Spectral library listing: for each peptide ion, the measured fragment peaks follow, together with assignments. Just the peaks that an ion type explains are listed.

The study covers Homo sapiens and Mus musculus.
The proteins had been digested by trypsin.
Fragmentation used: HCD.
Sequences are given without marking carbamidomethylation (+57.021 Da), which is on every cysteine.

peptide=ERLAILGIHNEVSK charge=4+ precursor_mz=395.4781
- 102.056[4%] (a1)
- 110.072[44%] (imm H)
- 129.102[37%] (y1-H2O)
- 130.086[24%] (y1-NH3)
- 143.118[28%] (internal-LG-CO)
- 147.113[26%] (y1)
- 157.134[25%] (internal-LA-CO)
- 171.113[7%] (internal-LG)
- 185.129[7%] (internal-LA)
- 216.134[9%] (y2-H2O)
- 234.145[28%] (y2)
- 244.092[9%] (internal-NE)
- 251.150[4%] (internal-IH)
- 252.109[14%] (internal-HN)
- 268.140[8%] (b2-H2O)
- 269.124[17%] (b2-NH3)
- 286.151[27%] (b2)
- 308.171[10%] (internal-GIH)
- 333.212[7%] (y3)
- 343.161[4%] (internal-NEV)
- 357.182[23%] (y6^2)
- 363.141[7%] (internal-HNE-H2O)
- 371.240[9%] (a3)
- 381.152[9%] (internal-HNE)
- 381.223[7%] (b3-H2O)
- 382.210[3%] (b3-NH3)
- 399.234[22%] (b3)
- 421.257[4%] (internal-LGIH)
- 422.213[3%] (internal-GIHN)
- 442.232[8%] (y8^2)
- 442.277[32%] (a4)
- 452.264[17%] (b4-H2O)
- 462.255[4%] (y4)
- 470.272[100%] (b4)
- 480.220[9%] (internal-HNEV)
- 498.778[8%] (y9^2)
- 555.361[29%] (a5)
- 565.345[7%] (b5-H2O)
- 576.299[21%] (y5)
- 583.356[42%] (b5)
- 713.356[26%] (y6)
- 883.463[6%] (y8)
ID confidence: very high, 99%

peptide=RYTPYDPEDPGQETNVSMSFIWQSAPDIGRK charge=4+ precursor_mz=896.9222
- 101.071[9%] (imm Q)
- 102.055[4%] (imm E)
- 104.053[4%] (imm M)
- 120.081[22%] (imm F)
- 127.087[4%] (internal-PG-CO)
- 129.102[8%] (y1-H2O)
- 136.076[20%] (imm Y)
- 147.112[4%] (y1)
- 155.081[6%] (internal-PG)
- 159.092[26%] (imm W)
- 169.097[4%] (internal-AP)
- 171.113[3%] (internal-IG)
- 172.108[7%] (y3-NH3^2)
- 185.092[6%] (internal-DP-CO)
- 199.107[5%] (internal-TP)
- 213.087[10%] (internal-DP)
- 216.098[4%] (internal-TN)
- 227.102[8%] (internal-PE)
- 283.140[16%] (internal-PGQ)
- 342.129[30%] (internal-DPE)
- 360.235[7%] (y3)
- 376.150[8%] (internal-PYD)
- 412.182[9%] (internal-PGQE)
- 421.219[16%] (b3)
- 457.155[5%] (internal-DPED)
- 473.319[22%] (y4)
- 627.269[4%] (internal-PGQETN)
- 653.338[6%] (a5)
- 681.333[13%] (b5)
- 685.398[35%] (y6)
- 717.271[5%] (internal-PYDPED)
- 756.443[10%] (y7)
- 779.339[7%] (b6-NH3)
- 796.361[100%] (b6)
- 843.467[27%] (y8)
- 861.939[4%] (y15^2)
- 954.503[4%] (y9-NH3)
- 971.525[14%] (y9)
- 1022.458[13%] (b8)
- 1137.486[46%] (b9)
- 1157.605[22%] (y10)
- 1224.597[5%] (y22^2)
- 1270.692[7%] (y11)
ID confidence: very high, 99%

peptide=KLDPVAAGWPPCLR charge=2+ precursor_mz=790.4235
- 101.108[11%] (a1)
- 159.091[4%] (imm W)
- 169.133[15%] (internal-PV-CO)
- 175.119[14%] (y1)
- 185.091[4%] (internal-DP-CO)
- 197.128[12%] (internal-PV)
- 213.087[6%] (internal-DP)
- 214.191[4%] (a2)
- 224.176[11%] (b2-H2O)
- 225.159[4%] (b2-NH3)
- 242.186[8%] (b2)
- 268.165[12%] (internal-PVA)
- 288.202[3%] (y2)
- 312.155[11%] (internal-DPV)
- 329.217[8%] (a3)
- 339.202[26%] (b3-H2O)
- 340.184[10%] (b3-NH3)
- 357.213[69%] (b3)
- 383.190[11%] (internal-DPVA)
- 396.222[3%] (internal-PVAAG)
- 525.341[4%] (a5)
- 528.259[3%] (y4-NH3)
- 545.286[10%] (y4)
- 553.334[6%] (b5)
- 582.305[13%] (internal-PVAAGW)
- 624.375[6%] (b6)
- 625.310[24%] (y5-NH3)
- 642.338[88%] (y5)
- 695.407[6%] (b7)
- 752.429[3%] (b8)
- 828.417[14%] (y6)
- 885.439[49%] (y7)
- 910.518[4%] (a9)
- 938.510[10%] (b9)
- 956.476[41%] (y8)
- 1027.514[47%] (y9)
- 1126.582[11%] (y10)
- 1223.635[100%] (y11)
- 1338.660[22%] (y12)
- 1451.744[7%] (y13)
ID confidence: very high, 99%